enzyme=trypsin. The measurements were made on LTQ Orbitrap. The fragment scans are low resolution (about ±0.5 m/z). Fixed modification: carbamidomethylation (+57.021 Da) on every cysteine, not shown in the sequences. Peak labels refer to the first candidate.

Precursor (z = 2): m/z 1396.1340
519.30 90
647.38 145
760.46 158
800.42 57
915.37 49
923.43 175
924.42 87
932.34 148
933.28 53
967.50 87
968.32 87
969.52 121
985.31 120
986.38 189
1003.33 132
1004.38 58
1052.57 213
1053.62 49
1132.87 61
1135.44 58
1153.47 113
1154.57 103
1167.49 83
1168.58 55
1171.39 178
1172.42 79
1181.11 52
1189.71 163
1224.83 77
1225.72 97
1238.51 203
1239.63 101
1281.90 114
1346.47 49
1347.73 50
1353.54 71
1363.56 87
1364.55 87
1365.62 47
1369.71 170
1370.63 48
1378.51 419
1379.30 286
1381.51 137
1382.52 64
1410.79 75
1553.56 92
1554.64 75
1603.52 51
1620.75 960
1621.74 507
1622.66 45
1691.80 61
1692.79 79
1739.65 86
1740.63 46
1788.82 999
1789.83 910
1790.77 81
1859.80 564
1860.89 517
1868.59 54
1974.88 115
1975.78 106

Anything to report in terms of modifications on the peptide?
The answer is no.

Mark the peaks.
519.30 = y4; 647.38 = y5 +Q; 760.46 = y6 +I; 923.43 = y7 +Y; 1052.57 = y8 +E; 1167.49 = y9 +D; 1238.51 = y10 +A; 1353.54 = y11 +D; 1620.75 = y14 +PIG; 1691.80 = y15 +A; 1788.82 = y16 +P; 1859.80 = y17 +A; 1974.88 = y18 +D; 1189.71 = y22^2+; 1281.90 = y24^2+ +IA; 932.34 = b9; 1003.33 = b10 +A; 1171.39 = b12 +PA; 1381.51 = b14 +PI; 1553.56 = b16 +GD; 1739.65 = b18 +AD; 1868.59 = b19 +E; 800.42 = b8-17; 915.37 = b9-17; 985.31 = b10-18; 986.38 = b10-17; 1153.47 = b12-18; 1363.56 = b14-18; 924.42 = y7 13C; 933.28 = b9 13C; 1004.38 = b10 13C; 1053.62 = y8 13C; 1168.58 = y9 13C; 1172.42 = b12 13C; 1239.63 = y10 13C; 1364.55 = b14-18 13C; 1382.52 = b14 13C; 1554.64 = b16 13C; 1621.74 = y14 13C; 1692.79 = y15 13C; 1740.63 = b18 13C; 1789.83 = y16 13C; 1860.89 = y17 13C; 1975.78 = y18 13C

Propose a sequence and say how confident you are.
- NDIANSTTDAPAPIGDADEYIQNETR - 0.99

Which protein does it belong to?
Golgi SNAP receptor complex member 1 (GOS1, P38736), residues 118 to 143.

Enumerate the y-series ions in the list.
y4, y5, y6, y7, y8, y9, y10, y11, y14, y15, y16, y17, y18, y22 and y24.